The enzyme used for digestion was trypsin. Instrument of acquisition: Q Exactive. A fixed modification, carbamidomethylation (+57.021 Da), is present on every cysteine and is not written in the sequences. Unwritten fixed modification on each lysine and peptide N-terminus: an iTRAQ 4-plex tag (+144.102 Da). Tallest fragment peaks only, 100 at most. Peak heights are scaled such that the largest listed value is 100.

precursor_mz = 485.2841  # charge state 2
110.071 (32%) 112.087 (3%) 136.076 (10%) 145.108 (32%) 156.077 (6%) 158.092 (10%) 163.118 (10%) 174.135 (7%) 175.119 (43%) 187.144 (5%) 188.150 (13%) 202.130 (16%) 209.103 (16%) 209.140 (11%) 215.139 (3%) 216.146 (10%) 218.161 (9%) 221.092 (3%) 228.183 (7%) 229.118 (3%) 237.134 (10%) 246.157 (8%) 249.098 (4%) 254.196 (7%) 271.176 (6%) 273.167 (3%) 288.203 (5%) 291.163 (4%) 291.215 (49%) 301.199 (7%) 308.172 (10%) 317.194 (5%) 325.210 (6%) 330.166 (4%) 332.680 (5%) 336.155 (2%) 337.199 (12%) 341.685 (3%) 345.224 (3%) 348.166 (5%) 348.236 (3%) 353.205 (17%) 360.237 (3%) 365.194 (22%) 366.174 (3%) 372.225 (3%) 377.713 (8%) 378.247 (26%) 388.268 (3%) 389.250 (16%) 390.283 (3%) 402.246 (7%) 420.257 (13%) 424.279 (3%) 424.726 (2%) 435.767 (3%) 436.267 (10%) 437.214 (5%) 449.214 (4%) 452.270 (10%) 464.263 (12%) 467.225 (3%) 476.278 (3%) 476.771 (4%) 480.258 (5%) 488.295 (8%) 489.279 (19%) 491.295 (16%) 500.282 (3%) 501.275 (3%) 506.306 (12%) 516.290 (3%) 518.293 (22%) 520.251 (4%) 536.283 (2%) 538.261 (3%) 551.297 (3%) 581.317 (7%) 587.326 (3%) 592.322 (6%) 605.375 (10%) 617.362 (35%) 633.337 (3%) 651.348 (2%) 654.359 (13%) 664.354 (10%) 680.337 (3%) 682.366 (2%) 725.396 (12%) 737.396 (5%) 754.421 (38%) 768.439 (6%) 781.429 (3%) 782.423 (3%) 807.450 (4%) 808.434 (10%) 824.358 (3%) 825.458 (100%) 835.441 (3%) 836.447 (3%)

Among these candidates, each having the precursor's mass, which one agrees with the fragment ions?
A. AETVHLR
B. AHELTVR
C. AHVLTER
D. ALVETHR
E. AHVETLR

AHVETLR, listed as E. A count of matched b and y ions gives 7 for A, 6 for B, 8 for C, 4 for D and 14 for E.

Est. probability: 99%
Identified fragments: y1 175.12; y2 288.20; y3 389.25; y4 518.29; y5 617.36; y6 754.42; y6(2+) 377.71; b1 216.15; b2 353.21; b3 452.27; b4 581.32; b4(2+) 291.16; b5 682.37; b5(2+) 341.69; y1-NH3 158.09; y2-NH3 271.18; y3-NH3 372.23; y4-H2O 500.28; y6-NH3 737.40; b5-H2O 664.35; b5-H2O(2+) 332.68; a1 188.15; a2 325.21; a3 424.28; prec-H2O(2+) 476.28; prec-NH3(2+) 476.77; internal-VET 330.17; internal-HVE-H2O 348.17; internal-HVE 366.17; internal-HVET 467.23; imm. H 110.07; imm. R-NH3 112.09; cleaved tag 145.11